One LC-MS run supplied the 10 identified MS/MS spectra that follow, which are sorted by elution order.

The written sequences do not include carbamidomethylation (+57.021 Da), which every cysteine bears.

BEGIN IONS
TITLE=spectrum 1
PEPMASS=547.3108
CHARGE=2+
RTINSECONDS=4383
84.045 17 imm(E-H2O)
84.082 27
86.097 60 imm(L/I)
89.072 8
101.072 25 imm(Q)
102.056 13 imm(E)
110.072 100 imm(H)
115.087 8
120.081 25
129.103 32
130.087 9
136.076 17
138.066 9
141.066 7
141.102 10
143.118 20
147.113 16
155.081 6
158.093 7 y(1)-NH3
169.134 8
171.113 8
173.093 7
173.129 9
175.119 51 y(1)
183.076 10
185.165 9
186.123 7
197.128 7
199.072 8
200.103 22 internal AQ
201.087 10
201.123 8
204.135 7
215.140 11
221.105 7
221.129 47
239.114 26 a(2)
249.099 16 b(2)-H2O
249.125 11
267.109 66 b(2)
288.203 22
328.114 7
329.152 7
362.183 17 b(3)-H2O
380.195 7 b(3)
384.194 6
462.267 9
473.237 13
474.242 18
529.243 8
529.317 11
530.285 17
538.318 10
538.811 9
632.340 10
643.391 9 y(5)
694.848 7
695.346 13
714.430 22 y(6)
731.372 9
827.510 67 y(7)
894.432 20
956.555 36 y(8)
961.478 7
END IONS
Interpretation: HELAQQLVR
Estimated probability: 99%
Calculated monoisotopic mass: 1092.6040 Da
Mass error: +2.8 ppm

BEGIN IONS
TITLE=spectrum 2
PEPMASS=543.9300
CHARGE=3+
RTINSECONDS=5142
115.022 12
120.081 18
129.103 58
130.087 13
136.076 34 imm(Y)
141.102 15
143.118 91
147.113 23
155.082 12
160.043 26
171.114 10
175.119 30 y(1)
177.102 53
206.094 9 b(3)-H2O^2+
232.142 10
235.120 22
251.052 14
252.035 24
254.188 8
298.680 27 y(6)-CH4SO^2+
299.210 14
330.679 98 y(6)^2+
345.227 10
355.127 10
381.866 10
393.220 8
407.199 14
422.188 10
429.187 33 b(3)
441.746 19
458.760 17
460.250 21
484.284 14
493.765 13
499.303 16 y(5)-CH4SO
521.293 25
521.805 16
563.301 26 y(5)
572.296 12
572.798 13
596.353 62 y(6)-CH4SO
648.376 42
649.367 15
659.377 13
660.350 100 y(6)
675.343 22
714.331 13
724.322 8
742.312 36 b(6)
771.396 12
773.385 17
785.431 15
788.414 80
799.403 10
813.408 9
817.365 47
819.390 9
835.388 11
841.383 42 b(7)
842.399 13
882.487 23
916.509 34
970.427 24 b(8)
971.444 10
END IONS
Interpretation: YQHPSEVEPGM(ox)LAR
Estimated probability: 90%
Calculated monoisotopic mass: 1628.7617 Da
Mass error: +4.0 ppm

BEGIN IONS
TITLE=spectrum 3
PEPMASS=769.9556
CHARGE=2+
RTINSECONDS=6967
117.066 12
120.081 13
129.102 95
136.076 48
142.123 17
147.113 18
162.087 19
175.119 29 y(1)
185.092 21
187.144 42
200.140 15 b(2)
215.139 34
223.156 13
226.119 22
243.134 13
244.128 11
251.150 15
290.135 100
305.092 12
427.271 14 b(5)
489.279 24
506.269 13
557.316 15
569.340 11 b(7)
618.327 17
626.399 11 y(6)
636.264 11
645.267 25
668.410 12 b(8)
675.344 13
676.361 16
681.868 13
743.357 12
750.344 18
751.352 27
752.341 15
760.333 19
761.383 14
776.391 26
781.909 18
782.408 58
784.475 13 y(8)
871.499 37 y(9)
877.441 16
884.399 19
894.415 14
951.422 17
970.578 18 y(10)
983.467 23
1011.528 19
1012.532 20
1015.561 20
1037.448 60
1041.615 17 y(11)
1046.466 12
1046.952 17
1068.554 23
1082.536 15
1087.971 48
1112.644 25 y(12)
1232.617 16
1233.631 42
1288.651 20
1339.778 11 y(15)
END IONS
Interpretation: AKGGIAAVSGTPVAALR
Estimated probability: 90%
Calculated monoisotopic mass: 1537.8940 Da
Mass error: +1.7 ppm

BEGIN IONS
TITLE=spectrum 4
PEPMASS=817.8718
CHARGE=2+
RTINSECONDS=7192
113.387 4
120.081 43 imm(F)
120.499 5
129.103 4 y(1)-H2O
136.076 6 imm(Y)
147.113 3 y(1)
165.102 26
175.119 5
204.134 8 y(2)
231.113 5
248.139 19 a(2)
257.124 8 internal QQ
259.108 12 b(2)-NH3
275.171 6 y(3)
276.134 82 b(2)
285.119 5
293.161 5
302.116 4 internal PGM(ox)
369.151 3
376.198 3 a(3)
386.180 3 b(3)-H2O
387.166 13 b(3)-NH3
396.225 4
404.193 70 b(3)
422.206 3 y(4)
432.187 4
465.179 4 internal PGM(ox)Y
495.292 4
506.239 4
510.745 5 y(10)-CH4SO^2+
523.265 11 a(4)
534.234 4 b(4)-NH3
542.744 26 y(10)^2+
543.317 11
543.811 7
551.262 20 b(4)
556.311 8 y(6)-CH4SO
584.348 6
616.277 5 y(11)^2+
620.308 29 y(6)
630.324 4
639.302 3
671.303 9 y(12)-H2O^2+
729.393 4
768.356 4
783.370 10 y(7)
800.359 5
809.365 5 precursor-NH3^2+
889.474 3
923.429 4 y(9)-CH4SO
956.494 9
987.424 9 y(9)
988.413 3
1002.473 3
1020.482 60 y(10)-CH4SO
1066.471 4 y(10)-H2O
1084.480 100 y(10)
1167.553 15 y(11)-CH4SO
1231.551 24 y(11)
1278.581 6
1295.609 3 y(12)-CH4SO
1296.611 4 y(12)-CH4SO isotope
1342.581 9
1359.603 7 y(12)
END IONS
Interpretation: FQQFPGM(ox)YPTM(ox)AGK
Estimated probability: 99%
Calculated monoisotopic mass: 1633.7269 Da
Mass error: +1.3 ppm

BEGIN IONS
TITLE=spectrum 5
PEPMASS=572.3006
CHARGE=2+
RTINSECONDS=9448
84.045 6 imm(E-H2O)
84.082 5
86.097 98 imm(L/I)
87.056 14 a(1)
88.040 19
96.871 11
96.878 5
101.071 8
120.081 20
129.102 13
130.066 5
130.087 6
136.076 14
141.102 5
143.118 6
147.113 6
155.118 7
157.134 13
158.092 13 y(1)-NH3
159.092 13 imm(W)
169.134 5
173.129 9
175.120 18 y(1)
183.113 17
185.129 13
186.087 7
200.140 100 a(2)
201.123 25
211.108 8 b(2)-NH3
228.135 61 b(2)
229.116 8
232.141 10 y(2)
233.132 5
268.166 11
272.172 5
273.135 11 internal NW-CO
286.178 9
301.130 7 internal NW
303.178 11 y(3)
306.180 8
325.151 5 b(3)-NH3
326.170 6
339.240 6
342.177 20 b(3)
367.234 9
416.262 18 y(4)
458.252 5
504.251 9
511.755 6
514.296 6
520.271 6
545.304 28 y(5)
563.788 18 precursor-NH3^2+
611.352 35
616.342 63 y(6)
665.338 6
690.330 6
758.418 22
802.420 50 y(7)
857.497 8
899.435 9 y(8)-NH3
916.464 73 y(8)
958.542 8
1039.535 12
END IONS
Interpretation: NLNWAELAGR
Estimated probability: 99%
Calculated monoisotopic mass: 1142.5833 Da
Mass error: +3.0 ppm
Apparently also in the isolation window: ALTVFPPIER/2 at m/z 571.83, with 185.129 (b(2)) | 286.178 (b(3)) | 514.296 (y(4)) | 611.352 (y(5)) | 758.418 (y(6)) | 958.542 (y(8))

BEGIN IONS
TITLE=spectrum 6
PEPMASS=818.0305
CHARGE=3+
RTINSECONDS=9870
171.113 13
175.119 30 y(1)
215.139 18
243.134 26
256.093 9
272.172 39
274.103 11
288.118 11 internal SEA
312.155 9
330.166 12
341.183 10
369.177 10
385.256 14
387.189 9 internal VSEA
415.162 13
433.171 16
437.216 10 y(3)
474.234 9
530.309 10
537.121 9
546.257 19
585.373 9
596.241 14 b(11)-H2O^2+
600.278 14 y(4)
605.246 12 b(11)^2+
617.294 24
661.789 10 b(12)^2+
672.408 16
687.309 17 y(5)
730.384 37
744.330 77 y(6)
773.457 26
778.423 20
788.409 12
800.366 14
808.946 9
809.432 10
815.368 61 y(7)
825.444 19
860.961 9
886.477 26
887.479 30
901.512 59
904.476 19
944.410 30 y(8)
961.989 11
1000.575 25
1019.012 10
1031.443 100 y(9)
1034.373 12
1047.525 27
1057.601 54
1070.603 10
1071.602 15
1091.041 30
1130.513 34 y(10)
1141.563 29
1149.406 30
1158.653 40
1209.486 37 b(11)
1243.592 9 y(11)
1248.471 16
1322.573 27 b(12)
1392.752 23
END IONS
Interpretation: KMETTQGDCSALVSEAGSYFDR
Estimated probability: 90%
Calculated monoisotopic mass: 2451.0682 Da
Mass error: +0.6 ppm

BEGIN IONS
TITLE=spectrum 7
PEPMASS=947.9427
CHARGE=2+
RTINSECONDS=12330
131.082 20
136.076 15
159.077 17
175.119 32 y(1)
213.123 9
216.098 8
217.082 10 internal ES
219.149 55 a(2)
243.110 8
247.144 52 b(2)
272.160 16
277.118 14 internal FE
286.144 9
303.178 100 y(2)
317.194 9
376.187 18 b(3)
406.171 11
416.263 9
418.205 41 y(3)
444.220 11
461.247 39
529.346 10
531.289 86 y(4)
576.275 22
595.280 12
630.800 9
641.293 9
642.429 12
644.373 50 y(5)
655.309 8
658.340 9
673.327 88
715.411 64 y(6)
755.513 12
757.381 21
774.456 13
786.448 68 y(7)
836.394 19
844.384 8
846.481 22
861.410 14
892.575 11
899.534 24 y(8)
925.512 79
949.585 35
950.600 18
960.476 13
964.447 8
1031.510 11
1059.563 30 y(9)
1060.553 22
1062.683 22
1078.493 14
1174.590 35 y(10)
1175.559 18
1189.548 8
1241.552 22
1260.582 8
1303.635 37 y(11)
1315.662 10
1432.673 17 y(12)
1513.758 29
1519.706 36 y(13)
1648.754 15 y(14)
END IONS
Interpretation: VFESEEDCLAAILDQR
Estimated probability: 90%
Calculated monoisotopic mass: 1893.8778 Da
Mass error: -3.7 ppm

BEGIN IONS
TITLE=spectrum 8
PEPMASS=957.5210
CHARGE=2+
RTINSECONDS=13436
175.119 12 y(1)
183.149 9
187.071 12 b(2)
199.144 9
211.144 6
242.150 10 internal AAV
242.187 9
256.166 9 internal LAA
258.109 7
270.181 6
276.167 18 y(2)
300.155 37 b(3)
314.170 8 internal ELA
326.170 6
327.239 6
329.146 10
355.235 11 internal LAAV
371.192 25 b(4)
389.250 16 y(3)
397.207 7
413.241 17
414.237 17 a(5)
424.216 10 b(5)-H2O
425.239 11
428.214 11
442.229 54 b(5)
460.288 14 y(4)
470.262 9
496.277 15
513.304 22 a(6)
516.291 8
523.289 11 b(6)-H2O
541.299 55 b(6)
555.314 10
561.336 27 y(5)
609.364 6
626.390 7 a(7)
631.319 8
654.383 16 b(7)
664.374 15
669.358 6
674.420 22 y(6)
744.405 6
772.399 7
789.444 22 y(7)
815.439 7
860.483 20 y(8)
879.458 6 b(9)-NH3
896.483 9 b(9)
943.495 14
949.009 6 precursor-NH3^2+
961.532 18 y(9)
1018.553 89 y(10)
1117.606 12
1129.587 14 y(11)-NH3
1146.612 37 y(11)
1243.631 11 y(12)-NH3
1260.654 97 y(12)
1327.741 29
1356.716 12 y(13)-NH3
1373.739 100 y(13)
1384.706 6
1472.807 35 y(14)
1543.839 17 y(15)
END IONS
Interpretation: GELAAVLNQGTADITALTR
Estimated probability: 99%
Calculated monoisotopic mass: 1913.0218 Da
Mass error: +2.9 ppm

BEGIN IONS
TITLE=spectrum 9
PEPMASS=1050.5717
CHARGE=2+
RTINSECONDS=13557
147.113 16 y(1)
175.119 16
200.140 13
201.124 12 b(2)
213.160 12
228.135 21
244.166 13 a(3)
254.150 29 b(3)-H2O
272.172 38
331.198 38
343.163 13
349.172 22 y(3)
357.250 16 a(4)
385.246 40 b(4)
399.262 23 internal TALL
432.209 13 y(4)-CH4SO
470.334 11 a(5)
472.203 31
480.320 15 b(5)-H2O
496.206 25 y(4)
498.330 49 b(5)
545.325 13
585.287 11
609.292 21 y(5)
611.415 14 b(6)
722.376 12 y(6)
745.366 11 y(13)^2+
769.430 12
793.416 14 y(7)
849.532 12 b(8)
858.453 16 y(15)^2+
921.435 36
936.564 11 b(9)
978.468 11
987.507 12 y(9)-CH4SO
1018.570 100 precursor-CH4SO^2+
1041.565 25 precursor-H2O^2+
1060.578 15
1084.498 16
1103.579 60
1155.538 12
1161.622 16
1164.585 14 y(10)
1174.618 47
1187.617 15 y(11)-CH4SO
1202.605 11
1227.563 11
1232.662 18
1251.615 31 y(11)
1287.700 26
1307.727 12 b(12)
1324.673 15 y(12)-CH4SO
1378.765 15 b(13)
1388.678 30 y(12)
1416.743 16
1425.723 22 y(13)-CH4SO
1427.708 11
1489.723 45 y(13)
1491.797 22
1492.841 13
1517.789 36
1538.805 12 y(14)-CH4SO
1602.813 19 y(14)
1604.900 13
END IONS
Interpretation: VTALLITHSIEEALLM(ox)SDK
Estimated probability: 99%
Calculated monoisotopic mass: 2099.1184 Da
Mass error: +5.0 ppm

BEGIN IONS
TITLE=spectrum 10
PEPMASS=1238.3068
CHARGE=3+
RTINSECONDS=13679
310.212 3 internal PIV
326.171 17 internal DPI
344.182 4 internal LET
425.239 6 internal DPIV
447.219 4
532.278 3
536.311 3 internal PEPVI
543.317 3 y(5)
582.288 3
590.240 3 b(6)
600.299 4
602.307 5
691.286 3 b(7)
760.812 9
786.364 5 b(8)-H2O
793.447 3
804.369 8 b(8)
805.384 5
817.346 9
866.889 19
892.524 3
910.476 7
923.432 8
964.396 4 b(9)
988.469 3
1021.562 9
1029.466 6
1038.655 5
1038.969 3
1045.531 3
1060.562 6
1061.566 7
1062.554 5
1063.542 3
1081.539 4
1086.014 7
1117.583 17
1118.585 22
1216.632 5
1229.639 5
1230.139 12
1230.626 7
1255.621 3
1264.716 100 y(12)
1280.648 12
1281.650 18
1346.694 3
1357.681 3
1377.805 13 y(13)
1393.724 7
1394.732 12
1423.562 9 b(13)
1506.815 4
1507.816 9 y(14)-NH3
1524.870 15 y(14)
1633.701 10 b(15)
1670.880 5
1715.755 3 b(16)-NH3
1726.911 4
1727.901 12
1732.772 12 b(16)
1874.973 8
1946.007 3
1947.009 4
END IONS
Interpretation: NTTTGDTLCTQDDPIVLETLFIPEPVISVAVEPK
Estimated probability: 90%
Calculated monoisotopic mass: 3711.8805 Da
Mass error: +4.9 ppm
Apparently also in the isolation window: GLETGAAFGYLLYGPFTICGPLR/2 at m/z 1237.14, with 600.299 (b(7)) | 602.307 (y(5)) | 1060.562 (y(9)) | 1117.583 (y(10)) | 1280.648 (y(11)) | 1393.724 (y(12)) | 1506.815 (y(13))

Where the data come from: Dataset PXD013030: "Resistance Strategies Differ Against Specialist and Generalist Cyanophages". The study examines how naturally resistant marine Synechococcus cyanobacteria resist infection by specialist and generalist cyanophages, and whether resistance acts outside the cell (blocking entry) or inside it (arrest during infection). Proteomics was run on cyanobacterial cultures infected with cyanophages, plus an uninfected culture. Experimental condition: organism: Synechococcus; treatment: cyanophage infection. Proteins were digested with trypsin. Fragment spectra were generated by HCD and measured on Q Exactive.